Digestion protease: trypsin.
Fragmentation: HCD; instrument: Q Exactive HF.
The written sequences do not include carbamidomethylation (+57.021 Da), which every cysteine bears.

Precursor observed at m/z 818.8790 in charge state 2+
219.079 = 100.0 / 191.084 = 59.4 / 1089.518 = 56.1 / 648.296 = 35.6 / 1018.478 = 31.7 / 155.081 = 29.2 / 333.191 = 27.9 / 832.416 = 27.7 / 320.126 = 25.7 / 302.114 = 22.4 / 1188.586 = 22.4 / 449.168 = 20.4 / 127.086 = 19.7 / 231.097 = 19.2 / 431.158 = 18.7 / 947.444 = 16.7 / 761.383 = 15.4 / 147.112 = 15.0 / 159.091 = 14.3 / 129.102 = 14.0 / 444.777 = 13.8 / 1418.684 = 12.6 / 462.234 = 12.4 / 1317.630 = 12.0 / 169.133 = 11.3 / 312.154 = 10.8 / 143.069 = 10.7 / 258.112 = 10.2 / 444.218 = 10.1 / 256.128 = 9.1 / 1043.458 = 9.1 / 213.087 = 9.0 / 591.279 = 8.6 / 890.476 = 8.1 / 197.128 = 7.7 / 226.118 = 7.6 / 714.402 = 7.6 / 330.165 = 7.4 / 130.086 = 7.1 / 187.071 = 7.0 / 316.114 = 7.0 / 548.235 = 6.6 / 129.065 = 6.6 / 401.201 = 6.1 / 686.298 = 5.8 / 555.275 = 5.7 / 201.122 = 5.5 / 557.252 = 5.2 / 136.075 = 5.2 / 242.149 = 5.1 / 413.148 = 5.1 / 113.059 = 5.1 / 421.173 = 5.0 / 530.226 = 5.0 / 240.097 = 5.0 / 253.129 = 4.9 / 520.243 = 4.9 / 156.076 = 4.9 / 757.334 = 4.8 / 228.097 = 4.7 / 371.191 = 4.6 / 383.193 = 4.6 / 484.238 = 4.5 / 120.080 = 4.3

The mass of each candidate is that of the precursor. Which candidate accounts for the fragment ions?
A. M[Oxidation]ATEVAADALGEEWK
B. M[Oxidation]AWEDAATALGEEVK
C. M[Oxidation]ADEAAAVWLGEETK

Final answer: A, M[Oxidation]ATEVAADALGEEWK.

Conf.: almost certain
Labelled peaks: 219.079 [b2]; 191.084 [a2]; 1089.518 [y10]; 648.296 [y5]; 1018.478 [y9]; 155.081 [b2-CH4SO]; 333.191 [y2]; 832.416 [y7]; 320.126 [b3]; 302.114 [b3-H2O]; 1188.586 [y11]; 449.168 [b4]; 231.097 [int(TE)]; 431.158 [b4-H2O]; 947.444 [y8]; 761.383 [y6]; 147.112 [y1]; 159.091 [W immonium]; 129.102 [y1-H2O]; 1418.684 [y13]; 462.234 [y3]; 1317.630 [y12]; 312.154 [int(TEV-H2O)]; 444.218 [y3-H2O]; 256.128 [b3-CH4SO]; 213.087 [int(TE-H2O)]; 591.279 [y4]; 330.165 [int(TEV)]; 130.086 [y1-NH3]; 187.071 [int(AD)]; 316.114 [int(GEE)]; 548.235 [b5]; 401.201 [int(ATEV)]; 555.275 [b6-CH4SO]; 242.149 [int(VAA)]; 421.173 [a4]; 530.226 [b5-H2O]; 520.243 [a5]; 371.191 [int(EVAA)]; 484.238 [b5-CH4SO]